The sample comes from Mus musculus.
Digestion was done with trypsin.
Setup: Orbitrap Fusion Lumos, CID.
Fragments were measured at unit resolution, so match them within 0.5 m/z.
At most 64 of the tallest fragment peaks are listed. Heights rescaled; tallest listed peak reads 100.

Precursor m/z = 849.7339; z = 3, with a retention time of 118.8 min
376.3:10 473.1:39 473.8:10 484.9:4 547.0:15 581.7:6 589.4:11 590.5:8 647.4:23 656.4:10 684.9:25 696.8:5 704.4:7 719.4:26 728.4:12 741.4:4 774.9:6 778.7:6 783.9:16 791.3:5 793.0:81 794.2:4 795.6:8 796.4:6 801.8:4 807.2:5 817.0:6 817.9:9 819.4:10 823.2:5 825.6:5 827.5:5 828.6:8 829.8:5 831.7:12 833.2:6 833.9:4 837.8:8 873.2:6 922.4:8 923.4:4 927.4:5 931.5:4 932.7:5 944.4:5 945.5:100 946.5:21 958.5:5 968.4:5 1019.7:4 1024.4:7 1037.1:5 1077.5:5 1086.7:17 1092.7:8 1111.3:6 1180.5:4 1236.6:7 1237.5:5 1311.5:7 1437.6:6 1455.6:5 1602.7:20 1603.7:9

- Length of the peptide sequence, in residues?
  21 residues.

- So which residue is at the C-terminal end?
  Lysine (K)

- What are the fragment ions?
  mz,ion
376.3,y1 +K(+229.16)
589.4,y4 +GGV
704.4,y5 +D
945.5,y8 +PGS
473.1,y8^2+
1092.7,y9 +F
547.0,y9^2+
1236.6,y11 +GS
923.4,b6
1024.4,b7 +T
1111.3,b8 +S
1311.5,b10 +SL
656.4,b10^2+
684.9,b11^2+ +G
1455.6,b12 +S
728.4,b12^2+
1602.7,b13 +F
801.8,b13^2+
922.4,b16^2+ +PGS
1037.1,b19^2+ +DGG
1086.7,b20^2+ +V
927.4,y8-H2O
1180.5,b9-H2O
647.4,b10-H2O^2+
793.0,b13-H2O^2+
1077.5,b20-H2O^2+
946.5,y8 isotope
1237.5,y11 isotope
1603.7,b13 isotope

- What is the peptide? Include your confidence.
  #1 (+229.16)-DDEC(+57.02)SSTSSLGSFPGSDGGVK(+229.16) - 0.99

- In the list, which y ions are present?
  y1, y4, y5, y8, y9 and y11.